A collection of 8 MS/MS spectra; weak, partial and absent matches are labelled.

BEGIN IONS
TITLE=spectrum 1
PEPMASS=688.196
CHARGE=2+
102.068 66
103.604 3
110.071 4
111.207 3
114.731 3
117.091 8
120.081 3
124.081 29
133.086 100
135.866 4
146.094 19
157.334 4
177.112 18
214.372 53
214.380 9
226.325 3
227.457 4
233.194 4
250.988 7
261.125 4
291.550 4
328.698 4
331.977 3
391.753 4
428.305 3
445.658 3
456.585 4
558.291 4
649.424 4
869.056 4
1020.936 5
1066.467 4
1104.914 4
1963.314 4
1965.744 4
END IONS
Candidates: unknown

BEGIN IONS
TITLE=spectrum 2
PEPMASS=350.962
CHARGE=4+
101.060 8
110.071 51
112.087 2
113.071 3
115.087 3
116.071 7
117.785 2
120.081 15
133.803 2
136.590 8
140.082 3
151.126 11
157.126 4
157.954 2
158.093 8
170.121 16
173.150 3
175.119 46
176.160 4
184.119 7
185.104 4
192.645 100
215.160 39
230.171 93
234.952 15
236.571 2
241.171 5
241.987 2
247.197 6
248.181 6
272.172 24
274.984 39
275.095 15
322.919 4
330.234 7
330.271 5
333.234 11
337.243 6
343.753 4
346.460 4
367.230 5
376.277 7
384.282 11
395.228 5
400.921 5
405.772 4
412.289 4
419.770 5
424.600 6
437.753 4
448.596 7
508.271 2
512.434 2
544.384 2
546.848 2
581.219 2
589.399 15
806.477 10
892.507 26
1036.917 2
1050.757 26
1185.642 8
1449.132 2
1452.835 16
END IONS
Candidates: unidentified

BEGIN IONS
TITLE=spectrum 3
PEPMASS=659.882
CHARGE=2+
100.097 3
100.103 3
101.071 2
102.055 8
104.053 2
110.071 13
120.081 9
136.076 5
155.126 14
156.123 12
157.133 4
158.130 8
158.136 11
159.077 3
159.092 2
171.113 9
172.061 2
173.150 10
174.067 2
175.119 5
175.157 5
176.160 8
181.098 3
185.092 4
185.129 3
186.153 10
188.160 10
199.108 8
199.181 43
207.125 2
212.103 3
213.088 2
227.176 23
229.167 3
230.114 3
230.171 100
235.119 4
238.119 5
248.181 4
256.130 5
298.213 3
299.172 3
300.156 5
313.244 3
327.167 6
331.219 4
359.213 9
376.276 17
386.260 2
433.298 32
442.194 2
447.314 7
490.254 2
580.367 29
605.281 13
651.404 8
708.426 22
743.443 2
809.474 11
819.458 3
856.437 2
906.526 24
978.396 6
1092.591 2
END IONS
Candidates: no reliable match

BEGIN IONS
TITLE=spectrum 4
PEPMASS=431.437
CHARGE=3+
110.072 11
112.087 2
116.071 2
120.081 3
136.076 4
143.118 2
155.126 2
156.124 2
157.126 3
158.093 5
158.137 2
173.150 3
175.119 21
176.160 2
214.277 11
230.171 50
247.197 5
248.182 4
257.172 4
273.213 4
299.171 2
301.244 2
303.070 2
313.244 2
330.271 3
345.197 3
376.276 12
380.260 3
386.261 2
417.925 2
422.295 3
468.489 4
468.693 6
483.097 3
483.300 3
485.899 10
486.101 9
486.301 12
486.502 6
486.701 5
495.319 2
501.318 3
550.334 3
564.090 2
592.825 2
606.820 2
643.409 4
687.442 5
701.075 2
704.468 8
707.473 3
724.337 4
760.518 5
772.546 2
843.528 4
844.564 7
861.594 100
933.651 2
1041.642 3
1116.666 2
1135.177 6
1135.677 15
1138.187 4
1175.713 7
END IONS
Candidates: not identified

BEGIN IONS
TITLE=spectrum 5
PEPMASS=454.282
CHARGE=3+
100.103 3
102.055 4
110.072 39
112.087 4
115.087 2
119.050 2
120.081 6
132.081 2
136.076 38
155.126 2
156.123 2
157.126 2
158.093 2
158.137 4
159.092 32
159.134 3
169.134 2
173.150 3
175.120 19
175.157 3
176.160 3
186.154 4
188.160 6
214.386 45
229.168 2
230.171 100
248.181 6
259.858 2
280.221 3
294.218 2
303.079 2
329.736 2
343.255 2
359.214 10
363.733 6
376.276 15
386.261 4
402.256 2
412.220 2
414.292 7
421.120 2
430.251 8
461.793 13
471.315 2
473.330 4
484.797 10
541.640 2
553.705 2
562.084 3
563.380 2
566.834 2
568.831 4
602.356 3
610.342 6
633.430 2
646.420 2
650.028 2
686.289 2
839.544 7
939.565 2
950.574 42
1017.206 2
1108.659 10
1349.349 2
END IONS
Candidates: unassigned

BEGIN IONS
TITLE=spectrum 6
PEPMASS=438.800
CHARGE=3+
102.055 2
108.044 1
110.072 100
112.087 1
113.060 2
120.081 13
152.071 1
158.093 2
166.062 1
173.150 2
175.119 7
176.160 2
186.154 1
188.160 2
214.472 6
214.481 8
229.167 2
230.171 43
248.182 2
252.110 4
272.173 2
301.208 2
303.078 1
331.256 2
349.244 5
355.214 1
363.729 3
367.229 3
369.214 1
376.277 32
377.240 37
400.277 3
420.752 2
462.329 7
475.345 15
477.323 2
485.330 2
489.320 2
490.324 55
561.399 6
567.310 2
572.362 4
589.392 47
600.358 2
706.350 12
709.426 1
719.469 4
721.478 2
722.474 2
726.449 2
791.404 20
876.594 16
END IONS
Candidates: none found

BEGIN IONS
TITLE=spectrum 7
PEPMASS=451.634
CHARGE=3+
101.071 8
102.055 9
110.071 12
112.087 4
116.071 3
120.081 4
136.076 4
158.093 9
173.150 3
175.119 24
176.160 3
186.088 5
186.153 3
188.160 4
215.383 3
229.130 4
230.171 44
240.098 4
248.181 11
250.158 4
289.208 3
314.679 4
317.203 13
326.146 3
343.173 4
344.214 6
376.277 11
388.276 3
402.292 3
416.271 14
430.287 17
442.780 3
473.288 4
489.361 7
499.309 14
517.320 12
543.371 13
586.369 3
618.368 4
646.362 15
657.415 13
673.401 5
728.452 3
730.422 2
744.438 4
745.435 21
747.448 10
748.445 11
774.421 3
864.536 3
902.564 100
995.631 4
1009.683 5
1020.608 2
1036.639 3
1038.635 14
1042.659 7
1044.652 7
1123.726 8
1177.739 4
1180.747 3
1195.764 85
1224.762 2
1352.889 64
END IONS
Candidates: unknown

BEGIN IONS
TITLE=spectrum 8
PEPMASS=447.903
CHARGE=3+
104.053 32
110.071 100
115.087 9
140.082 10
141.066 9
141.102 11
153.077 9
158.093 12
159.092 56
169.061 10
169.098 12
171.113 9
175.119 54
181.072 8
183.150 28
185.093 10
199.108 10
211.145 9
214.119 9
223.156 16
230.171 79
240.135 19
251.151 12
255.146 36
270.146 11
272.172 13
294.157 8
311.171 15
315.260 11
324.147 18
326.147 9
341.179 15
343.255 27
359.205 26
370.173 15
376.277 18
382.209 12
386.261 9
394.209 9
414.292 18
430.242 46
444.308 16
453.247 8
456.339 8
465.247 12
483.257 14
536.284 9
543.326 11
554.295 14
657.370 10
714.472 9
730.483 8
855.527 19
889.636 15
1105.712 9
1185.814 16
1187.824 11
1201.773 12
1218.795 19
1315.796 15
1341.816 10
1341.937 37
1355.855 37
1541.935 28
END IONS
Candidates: unknown

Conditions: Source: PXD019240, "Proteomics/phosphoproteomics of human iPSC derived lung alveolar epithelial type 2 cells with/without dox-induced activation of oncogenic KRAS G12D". The origin of the sample is Homo sapiens. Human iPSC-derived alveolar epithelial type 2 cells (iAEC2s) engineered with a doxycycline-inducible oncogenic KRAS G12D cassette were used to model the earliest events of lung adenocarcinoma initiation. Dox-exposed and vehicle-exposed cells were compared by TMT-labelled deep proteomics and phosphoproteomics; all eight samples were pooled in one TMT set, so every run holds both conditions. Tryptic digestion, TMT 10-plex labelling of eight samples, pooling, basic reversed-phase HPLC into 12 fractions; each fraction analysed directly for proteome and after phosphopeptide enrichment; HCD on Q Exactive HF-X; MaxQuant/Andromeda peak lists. Proteins were subjected to digestion with trypsin. MS instrument: Q Exactive HF-X. Fragment m/z values are singly charged equivalents where a charge could be assigned, and as recorded otherwise.